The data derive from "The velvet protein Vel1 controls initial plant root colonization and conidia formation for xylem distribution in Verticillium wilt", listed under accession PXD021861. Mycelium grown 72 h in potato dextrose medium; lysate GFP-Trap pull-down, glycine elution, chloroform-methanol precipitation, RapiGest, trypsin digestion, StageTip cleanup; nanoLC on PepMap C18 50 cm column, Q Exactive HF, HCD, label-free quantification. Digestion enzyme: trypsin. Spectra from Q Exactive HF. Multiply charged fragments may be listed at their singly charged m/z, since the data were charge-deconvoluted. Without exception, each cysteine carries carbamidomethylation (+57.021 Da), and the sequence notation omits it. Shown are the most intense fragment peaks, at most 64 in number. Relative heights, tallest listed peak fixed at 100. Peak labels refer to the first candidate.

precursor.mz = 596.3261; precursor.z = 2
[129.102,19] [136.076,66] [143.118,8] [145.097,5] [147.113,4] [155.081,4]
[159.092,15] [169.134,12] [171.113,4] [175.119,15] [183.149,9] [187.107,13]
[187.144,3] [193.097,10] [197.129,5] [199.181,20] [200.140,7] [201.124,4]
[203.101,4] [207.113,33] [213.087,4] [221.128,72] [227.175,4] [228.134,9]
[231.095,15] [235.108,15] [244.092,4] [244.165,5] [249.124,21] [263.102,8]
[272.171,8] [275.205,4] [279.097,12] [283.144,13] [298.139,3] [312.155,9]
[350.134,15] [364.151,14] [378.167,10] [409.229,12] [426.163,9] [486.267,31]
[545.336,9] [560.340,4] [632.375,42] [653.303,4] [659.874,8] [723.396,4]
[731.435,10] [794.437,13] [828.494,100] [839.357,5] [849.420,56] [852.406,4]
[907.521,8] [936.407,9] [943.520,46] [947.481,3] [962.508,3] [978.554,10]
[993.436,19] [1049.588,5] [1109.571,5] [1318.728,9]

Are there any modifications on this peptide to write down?
No, there is none to report.

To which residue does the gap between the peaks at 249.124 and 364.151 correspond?
Peak-to-peak difference 115.027; matches aspartate (D), residue mass 115.027.

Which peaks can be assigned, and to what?
828.494 [y8]; 221.128 [a2]; 943.520 [y9]; 632.375 [y6]; 249.124 [b2]; 175.119 [y1]; 364.151 [b3]; 731.435 [y7]; 312.155 [int(DPV)]; 545.336 [y5]

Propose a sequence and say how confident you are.
TFDPVSGVTLR
Certainty: 90%
Alternative assignments: -

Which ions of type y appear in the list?
y1, y5, y6, y7, y8 and y9.

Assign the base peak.
At m/z 828.494: y8, corresponding to the last 8 residues (PVSGVTLR), charge 1+.